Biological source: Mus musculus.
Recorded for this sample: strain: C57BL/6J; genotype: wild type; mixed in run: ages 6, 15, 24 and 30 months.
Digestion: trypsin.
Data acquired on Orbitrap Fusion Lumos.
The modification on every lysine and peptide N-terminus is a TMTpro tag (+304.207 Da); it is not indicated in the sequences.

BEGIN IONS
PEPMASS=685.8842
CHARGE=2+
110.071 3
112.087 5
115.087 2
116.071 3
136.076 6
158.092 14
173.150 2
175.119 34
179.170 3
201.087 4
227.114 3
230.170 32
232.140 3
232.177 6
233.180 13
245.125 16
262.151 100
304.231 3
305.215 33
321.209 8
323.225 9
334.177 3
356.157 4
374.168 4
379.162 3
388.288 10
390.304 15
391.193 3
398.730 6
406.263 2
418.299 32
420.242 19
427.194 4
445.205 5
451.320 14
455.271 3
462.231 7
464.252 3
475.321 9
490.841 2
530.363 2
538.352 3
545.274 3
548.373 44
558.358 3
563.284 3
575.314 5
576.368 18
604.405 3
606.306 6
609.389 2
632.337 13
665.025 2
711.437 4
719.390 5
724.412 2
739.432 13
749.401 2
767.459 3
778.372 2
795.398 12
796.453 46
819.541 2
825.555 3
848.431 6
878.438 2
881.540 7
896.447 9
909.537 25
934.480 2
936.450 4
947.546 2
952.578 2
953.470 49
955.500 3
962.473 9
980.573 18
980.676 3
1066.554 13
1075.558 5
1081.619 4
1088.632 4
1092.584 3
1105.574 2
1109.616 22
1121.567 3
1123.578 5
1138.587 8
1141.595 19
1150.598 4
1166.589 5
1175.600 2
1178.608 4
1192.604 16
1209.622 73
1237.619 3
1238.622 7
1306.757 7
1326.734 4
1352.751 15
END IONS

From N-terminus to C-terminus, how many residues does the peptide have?
10 amino acid residues.

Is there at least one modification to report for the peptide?
Nope.

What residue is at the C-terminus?
Arginine, i.e. R.

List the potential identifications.
#1 LGTYGLAESR 99%

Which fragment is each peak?
- y1, 175.119
- y2, 262.151
- y3, 391.193
- y4, 462.231
- y5, 575.314
- y6, 632.337
- y7, 795.398
- y8, 896.447
- y9, 953.470
- b1, 418.299
- b2, 475.321
- b3, 576.368
- b4, 739.432
- b5, 796.453
- b6, 909.537
- b7, 980.573
- b8, 1109.616
- y1-NH3, 158.092
- y2-NH3, 245.125
- y3-NH3, 374.168
- y4-NH3, 445.205
- y7-NH3, 778.372
- y8-H2O, 878.438
- y9-NH3, 936.450
- b3-H2O, 558.358
- a1, 390.304
- a3, 548.373
- a4, 711.437
- a6, 881.540
- a7, 952.578
- a8, 1081.619
- internal AE, 201.087
- internal YGL, 334.177
- internal GTYG, 379.162
- imm R-NH3, 112.087
- imm Y, 136.076
- intact tag, 305.215